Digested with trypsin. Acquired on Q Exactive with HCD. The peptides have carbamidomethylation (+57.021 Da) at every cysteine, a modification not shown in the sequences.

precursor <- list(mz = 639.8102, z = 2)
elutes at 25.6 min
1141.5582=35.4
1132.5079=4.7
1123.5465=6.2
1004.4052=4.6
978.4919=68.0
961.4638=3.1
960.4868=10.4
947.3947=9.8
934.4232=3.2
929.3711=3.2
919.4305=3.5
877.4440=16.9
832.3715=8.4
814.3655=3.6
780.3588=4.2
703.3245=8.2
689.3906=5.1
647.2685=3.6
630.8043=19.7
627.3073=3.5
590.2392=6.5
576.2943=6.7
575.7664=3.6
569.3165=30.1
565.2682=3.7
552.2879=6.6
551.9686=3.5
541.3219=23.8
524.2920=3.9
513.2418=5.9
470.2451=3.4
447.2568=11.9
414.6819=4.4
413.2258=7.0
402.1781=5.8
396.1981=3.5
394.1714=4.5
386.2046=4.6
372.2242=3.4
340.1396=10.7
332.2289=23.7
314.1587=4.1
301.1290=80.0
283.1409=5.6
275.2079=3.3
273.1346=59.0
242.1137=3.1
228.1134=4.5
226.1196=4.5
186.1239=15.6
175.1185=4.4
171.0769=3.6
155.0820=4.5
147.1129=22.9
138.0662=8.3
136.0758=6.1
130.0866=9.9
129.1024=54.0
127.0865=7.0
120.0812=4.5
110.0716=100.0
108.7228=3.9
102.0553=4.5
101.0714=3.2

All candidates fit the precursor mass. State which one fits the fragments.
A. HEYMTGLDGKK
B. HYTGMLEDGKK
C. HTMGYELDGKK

Candidate B. b and y ions with a match: 9 for A, 17 for B and 11 for C.

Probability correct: 99%
Labelled peaks: 147.1129 -> y1, 275.2079 -> y2, 332.2289 -> y3, 447.2568 -> y4, 576.2943 -> y5, 689.3906 -> y6, 877.4440 -> y8, 978.4919 -> y9, 1141.5582 -> y10, 301.1290 -> b2, 402.1781 -> b3, 590.2392 -> b5, 703.3245 -> b6, 832.3715 -> b7, 947.3947 -> b8, 1004.4052 -> b9, 1132.5079 -> b10, 129.1024 -> y1-H2O, 130.0866 -> y1-NH3, 960.4868 -> y9-H2O, 961.4638 -> y9-NH3, 1123.5465 -> y10-H2O, 273.1346 -> a2, 630.8043 -> prec-H2O^2, 186.1239 -> internal-GK, 102.0553 -> imm. E, 110.0716 -> imm. H, 136.0758 -> imm. Y